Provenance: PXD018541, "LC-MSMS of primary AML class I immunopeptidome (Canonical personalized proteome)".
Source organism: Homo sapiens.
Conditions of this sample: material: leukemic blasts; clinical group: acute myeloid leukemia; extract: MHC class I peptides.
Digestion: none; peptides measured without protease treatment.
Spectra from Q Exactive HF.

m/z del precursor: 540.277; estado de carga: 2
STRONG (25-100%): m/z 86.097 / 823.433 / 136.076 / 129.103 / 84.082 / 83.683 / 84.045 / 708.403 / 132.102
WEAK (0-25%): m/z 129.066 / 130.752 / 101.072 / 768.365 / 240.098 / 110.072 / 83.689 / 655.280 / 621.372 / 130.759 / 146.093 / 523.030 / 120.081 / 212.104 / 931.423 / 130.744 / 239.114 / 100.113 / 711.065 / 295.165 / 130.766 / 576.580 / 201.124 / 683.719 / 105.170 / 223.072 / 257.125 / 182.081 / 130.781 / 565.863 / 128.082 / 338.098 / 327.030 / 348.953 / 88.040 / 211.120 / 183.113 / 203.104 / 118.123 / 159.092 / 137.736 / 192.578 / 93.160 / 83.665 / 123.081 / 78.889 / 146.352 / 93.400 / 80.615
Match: QQDSGRLYL, probability 99%
Formula: C46H74N14O16; Order not shown by the fragments: G5-L7
Peak assignments: 132.102 y1 +L; 295.165 y2 +Y; 621.372 y5 +GRL; 708.403 y6 +S; 823.433 y7 +D; 257.125 b2 +QQ; 239.114 b2-H2O; 240.098 b2-NH3; 655.280 b6-NH3; 768.365 b7-NH3; 931.423 b8-NH3; 101.072 a1; 84.045 immonium Q-NH3; 86.097 immonium L/I; 88.040 immonium D; 136.076 immonium Y